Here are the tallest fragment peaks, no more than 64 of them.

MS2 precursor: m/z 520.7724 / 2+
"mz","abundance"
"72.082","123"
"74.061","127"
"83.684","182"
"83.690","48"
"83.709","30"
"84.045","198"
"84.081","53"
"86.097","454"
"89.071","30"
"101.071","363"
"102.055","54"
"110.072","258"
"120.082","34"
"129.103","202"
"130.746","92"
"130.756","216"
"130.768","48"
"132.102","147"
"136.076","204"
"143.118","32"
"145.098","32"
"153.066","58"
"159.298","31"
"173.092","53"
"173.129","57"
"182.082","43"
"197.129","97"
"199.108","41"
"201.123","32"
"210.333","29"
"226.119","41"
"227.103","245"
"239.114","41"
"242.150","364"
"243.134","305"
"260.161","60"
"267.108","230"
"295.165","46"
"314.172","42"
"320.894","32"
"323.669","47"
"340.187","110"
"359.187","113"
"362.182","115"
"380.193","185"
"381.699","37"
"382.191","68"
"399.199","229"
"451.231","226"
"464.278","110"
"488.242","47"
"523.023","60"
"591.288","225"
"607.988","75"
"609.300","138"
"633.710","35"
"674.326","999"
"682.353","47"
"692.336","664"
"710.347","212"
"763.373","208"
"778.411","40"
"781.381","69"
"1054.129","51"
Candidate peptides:
1. HEIAASTAQL (prob. 0.99)
Molecular formula: C44H73N13O16
Mass error: +0.4 ppm
Cleavages seen: 7 of 9
Precursor neutral mass: 1039.530 Da
Annotated peaks:
74.061,immonium T
84.045,immonium E-H2O
86.097,immonium L/I
101.071,immonium Q
102.055,immonium E
110.072,immonium H
132.102,y1
145.098,internal TA-CO
173.092,internal TA
239.114,a2
242.150,y2-H2O
243.134,y2-NH3
260.161,y2
267.108,b2
314.172,y3-NH3
362.182,b3-H2O
380.193,b3
382.191,b8-H2O²⁺
451.231,b4
591.288,b6-H2O
609.300,b6
682.353,a7
692.336,b7-H2O
710.347,b7
763.373,b8-H2O
781.381,b8

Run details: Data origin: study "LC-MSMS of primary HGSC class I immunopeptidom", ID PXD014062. Source species: Homo sapiens. Experimental condition: material: ovarian tumor tissue; clinical group: high-grade serous ovarian carcinoma; extract: MHC class I immunoprecipitated peptides (W6/32). Proteolytic digestion was not part of the sample preparation. Mass spectrometer used: Q Exactive HF.